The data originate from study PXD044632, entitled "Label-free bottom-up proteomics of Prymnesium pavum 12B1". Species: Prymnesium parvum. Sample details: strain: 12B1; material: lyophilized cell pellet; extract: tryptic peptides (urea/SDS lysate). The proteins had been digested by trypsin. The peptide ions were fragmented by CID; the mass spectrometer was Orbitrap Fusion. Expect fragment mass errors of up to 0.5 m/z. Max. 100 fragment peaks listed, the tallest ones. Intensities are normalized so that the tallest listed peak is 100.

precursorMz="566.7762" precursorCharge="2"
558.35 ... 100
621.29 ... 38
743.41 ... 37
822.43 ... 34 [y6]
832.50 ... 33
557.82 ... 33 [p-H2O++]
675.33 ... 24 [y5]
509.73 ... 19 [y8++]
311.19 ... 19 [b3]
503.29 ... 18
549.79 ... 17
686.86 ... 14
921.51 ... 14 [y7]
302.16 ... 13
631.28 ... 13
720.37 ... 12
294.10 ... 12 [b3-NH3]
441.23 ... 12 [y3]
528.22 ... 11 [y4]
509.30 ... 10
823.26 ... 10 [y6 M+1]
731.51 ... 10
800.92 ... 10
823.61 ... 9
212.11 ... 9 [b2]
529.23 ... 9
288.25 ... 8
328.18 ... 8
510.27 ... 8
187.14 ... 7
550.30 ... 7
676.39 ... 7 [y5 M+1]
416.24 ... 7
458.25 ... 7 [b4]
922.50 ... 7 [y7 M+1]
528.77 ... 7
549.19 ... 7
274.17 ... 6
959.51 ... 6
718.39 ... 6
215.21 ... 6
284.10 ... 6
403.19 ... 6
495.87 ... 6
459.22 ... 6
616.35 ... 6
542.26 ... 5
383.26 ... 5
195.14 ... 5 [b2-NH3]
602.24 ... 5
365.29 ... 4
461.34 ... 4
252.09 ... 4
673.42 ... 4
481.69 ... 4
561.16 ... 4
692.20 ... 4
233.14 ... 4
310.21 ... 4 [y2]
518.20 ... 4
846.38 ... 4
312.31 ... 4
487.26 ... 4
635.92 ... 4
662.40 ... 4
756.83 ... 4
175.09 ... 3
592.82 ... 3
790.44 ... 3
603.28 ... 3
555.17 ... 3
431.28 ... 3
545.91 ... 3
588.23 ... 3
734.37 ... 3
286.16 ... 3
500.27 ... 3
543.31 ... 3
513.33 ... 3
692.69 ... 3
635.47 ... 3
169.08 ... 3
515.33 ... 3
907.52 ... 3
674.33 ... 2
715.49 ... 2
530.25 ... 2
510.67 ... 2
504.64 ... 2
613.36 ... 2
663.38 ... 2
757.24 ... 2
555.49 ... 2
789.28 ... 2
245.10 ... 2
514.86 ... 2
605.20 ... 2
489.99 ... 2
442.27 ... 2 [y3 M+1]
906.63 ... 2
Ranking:
#1 NPVFFSMYK: 0.99
Modifications: none; Elemental formula: C55H77N11O13S; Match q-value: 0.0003; Protein's organism: Prymnesium parvum; Measured neutral mass: 1131.538 Da; Order not fixed by the main ion series: Y8-K9